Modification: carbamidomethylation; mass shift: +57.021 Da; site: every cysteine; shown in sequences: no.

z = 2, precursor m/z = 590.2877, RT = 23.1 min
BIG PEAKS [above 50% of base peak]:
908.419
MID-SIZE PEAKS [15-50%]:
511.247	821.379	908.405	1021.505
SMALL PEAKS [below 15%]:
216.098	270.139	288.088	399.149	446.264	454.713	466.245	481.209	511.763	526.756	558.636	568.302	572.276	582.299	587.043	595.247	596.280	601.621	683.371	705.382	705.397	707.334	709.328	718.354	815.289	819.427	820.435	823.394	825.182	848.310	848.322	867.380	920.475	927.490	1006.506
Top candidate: SAISNCTGIEK
Certainty: 99%
Chemical formula: C47H82N14O19S
Calculated monoisotopic mass: 1178.5601 Da
Precursor mass error: +0.6 ppm
Matched intensity: 42%
Backbone bonds with an ion: 5 of 10
Order not fixed by the main ion series: S1-A2, C6-T7, G8-K11
Fragment annotation: 446.264 (y4) | 707.334 (y6 +CT) | 821.379 (y7 +N) | 908.419 (y8 +S) | 454.713 (y8²⁺) | 1021.505 (y9 +I) | 511.247 (y9²⁺)

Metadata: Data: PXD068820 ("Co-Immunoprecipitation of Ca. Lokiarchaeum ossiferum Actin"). The analysed material came from Candidatus Lokiarchaeum ossiferum. Cleaved with trypsin. Instrument = timsTOF HT.